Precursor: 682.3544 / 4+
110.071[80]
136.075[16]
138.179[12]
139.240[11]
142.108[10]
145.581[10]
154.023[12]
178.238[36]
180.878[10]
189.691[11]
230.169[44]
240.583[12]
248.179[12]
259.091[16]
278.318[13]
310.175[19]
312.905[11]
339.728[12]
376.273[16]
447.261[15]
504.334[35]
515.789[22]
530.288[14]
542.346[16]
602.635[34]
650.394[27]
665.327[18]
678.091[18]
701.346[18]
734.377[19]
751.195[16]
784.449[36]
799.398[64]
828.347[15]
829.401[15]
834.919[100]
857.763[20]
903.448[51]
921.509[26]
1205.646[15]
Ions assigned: 110.071 [imm H], 230.169 [cleaved tag], 376.273 [y1], 504.334 [y2], 542.346 [b4], 602.635 [y11 3+], 678.091 [precursor-NH3 4+], 734.377 [y4], 784.449 [b7], 799.398 [y9 2+], 834.919 [y10 2+], 903.448 [y11 2+], 921.509 [b8], 1205.646 [y6-NH3]
Peptide call: [+229.1629]-AAVAAGNHHADMEMK[+229.1629]DDQK[+229.1629], good
Error: +0.0 ppm | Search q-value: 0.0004 | From protein: peptidylprolyl isomerase (FKBP4, A0ABI7Z705) | Residues: 427-445 | Neutral mass: 2725.388 Da

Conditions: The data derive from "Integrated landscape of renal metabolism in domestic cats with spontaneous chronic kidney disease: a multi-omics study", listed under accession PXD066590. The sample was sourced from Felis catus. Sample details: material: kidney cortex. Protease for the digest: trypsin. What were the spectra measured on? Orbitrap Fusion Lumos.